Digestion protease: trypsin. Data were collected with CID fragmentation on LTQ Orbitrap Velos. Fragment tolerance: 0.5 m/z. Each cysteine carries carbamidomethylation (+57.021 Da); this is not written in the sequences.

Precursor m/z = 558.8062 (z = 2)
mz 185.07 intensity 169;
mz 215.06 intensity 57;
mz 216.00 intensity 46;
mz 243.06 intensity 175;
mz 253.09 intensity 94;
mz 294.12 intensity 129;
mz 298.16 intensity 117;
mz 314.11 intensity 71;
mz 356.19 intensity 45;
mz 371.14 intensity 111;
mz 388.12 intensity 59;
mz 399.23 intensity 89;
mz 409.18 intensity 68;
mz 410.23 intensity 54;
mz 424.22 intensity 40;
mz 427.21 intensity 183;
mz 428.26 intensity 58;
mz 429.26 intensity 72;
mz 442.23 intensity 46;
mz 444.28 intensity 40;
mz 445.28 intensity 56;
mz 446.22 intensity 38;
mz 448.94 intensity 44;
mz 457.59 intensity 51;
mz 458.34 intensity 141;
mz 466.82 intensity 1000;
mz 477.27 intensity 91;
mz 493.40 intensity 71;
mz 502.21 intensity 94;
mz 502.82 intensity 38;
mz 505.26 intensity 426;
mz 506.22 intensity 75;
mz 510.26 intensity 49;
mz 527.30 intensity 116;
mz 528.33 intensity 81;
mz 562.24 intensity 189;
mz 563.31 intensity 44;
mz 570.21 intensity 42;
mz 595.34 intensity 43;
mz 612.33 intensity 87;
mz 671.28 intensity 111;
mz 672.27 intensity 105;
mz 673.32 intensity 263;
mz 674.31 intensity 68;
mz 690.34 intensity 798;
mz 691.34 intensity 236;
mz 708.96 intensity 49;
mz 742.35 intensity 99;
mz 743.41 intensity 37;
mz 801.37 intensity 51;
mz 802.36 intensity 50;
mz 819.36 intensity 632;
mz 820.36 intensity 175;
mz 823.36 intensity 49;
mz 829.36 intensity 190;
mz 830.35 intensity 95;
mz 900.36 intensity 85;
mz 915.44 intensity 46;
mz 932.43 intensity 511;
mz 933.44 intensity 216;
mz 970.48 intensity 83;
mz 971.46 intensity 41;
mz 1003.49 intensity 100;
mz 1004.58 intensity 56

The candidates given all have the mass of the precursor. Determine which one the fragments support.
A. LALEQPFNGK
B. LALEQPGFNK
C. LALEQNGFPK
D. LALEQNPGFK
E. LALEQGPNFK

E - LALEQGPNFK. b and y ions matched to peaks: 12 for A, 13 for B, 12 for C, 14 for D and 17 for E.

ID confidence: almost certain
Matched peaks:
466.82  y8++
690.34  y6
819.36  y7
932.43  y8
505.26  y4
673.32  y6-NH3
933.44  y8 isotope
562.24  y5
427.21  b4
820.36  y7 isotope
185.07  b2
294.12  y2
298.16  b3
527.30  a5
1003.49  y9
502.21  y9++
399.23  a4
612.33  b6
970.48  b9
506.22  y4 isotope
409.18  b4-H2O
674.31  y6-NH3 isotope
428.26  b4 isotope
1004.58  y9 isotope
801.37  y7-H2O
823.36  b8
915.44  y8-NH3
563.31  y5 isotope
595.34  b6-NH3
971.46  b9 isotope